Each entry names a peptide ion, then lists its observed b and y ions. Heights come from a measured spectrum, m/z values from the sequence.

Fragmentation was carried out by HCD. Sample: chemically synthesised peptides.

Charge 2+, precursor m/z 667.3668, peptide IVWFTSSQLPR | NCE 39
1220.642:4% <y10>
1121.574:55% <y9>
935.495:82% <y8>
788.426:100% <y7>
687.378:44% <y6>
600.346:17% <y5>
546.307:3% <b4>
513.314:8% <y4>
399.239:7% <b3>
385.256:10% <y3>
344.193:2% <y6++>
272.172:39% <y2>
213.160:22% <b2>
175.119:19% <y1>

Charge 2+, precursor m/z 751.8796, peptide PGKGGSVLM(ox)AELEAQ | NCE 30
1356.683:18% <b14>
1285.646:27% <b13>
1156.603:20% <b12>
1043.519:26% <b11>
920.439:2% <y8>
914.476:12% <b10>
843.439:18% <b9>
807.355:2% <y7>
696.404:29% <b8>
678.845:29% <b14++>
660.320:4% <y6>
643.326:40% <b13++>
589.283:3% <y5>
583.320:23% <b7>
578.805:24% <b12++>
522.263:39% <b11++>
484.251:8% <b6>
460.240:11% <y4>
457.742:10% <b10++>
422.223:5% <b9++>
397.219:4% <b5>
347.156:10% <y3>
340.198:3% <b4>
283.176:16% <b3>
218.114:82% <y2>
155.081:4% <b2>
147.076:100% <y1>

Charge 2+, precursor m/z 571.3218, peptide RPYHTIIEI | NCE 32
1010.542:21% <b8>
881.499:40% <b7>
768.415:79% <b6>
725.419:3% <y6>
655.331:52% <b5>
554.283:25% <b4>
505.775:29% <b8++>
441.253:28% <b7++>
417.224:5% <b3>
384.711:64% <b6++>
374.229:4% <y3>
328.169:100% <b5++>
277.645:13% <b4++>
261.145:10% <y2>
254.161:5% <b2>
132.102:14% <y1>

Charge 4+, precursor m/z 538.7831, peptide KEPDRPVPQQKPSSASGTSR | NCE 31
1175.617:1% <b10>
1047.558:2% <b9>
977.501:2% <y10>
849.406:30% <y9>
822.447:3% <b7>
763.900:2% <y15++>
752.353:5% <y8>
675.343:29% <y19+++>
665.839:7% <y13++>
665.321:6% <y7>
652.359:4% <b11++>
632.329:100% <y18+++>
626.326:7% <b5>
597.311:1% <b17+++>
588.312:5% <b10++>
578.289:5% <y6>
561.636:3% <y16+++>
549.293:1% <b15+++>
525.614:1% <b14+++>
524.283:8% <b9++>
507.252:12% <y5>
496.604:2% <b13+++>
489.254:2% <y10++>
467.593:2% <b12+++>
460.253:1% <b8++>
444.229:2% <y13+++>
425.207:17% <y9++>
420.220:5% <y4>
411.727:4% <b7++>
369.191:1% <y11+++>
313.666:2% <b5++>
258.145:4% <b2>
175.119:1% <y1>

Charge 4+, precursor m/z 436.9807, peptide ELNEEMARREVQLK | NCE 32
751.891:12% <y12++>
694.869:20% <y11++>
679.330:20% <b11++>
630.348:28% <y10++>
616.366:2% <y5>
565.827:11% <y9++>
565.275:17% <b9++>
539.291:6% <y13+++>
501.596:100% <y12+++>
500.307:2% <y8++>
487.324:2% <y4>
463.582:45% <y11+++>
420.568:29% <y10+++>
388.255:2% <y3>
386.737:2% <y6++>
377.554:19% <y9+++>
333.873:2% <y8+++>
260.197:12% <y2>
243.134:2% <b2>
147.113:44% <y1>